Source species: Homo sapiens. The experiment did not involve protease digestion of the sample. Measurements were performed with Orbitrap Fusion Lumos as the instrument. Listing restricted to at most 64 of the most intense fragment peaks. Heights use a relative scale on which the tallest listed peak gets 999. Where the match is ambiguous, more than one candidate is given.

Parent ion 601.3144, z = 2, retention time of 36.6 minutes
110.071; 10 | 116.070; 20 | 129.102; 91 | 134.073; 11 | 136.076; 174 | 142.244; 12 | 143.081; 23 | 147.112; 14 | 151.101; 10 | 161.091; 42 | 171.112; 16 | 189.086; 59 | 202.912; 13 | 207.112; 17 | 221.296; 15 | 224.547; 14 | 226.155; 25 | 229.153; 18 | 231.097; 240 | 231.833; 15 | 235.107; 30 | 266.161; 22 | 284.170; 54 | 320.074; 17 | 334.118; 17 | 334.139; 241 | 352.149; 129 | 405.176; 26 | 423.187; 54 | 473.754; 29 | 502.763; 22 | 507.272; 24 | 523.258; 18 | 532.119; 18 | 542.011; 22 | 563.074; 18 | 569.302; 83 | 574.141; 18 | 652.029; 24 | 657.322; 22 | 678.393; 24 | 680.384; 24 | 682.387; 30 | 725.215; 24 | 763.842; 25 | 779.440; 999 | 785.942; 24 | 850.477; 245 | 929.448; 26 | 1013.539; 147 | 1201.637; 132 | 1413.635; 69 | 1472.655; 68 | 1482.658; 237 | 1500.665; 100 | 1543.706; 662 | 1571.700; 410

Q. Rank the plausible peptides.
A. STYAPIGEVHK
Probability correct: 0.99

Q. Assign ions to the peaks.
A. 147.112 is y1; 284.170 is y2; 569.302 is y5; 682.387 is y6; 779.440 is y7; 850.477 is y8; 1013.539 is y9; 507.272 is y9²⁺; 189.086 is b2; 352.149 is b3; 423.187 is b4; 129.102 is y1-H2O; 266.161 is y2-H2O; 334.139 is b3-H2O; 405.176 is b4-H2O; 161.091 is a2; 171.112 is internal-IG; 207.112 is internal-YA-CO; 235.107 is internal-YA; 110.071 is Imm-H; 136.076 is Imm-Y

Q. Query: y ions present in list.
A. y1, y2, y5, y6, y7, y8 and y9.

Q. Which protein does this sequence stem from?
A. Sarcoplasmic/endoplasmic reticulum calcium ATPase 2 (ATP2A2, P16615), residues 387 to 397.